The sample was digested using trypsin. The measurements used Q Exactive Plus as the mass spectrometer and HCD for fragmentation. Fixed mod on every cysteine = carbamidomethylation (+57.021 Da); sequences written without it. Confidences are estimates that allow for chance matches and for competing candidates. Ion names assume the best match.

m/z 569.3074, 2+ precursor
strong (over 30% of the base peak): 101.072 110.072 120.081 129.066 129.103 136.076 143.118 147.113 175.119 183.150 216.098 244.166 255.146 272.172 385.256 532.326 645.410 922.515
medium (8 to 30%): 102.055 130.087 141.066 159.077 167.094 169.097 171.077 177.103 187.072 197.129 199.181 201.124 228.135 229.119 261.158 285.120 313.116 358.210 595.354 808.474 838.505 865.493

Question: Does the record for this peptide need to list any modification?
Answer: No modification to report.

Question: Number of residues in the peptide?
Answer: It contains 10 residues.

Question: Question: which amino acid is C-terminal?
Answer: Residue: arginine (R).

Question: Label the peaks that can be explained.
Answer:
175.119: y1
272.172: y2
385.256: y3
532.326: y4
645.410: y5
808.474: y6
865.493: y7
922.515: y8
216.098: b2
255.146: y2-17
313.116: b4-17
261.158: internal LF
120.081: imm. F
136.076: imm. Y

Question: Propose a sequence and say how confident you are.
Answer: TNGGYLFLPR (very strong)

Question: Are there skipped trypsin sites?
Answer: No site was missed.

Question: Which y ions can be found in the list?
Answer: y1, y2, y3, y4, y5, y6, y7 and y8.

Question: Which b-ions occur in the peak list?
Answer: b2.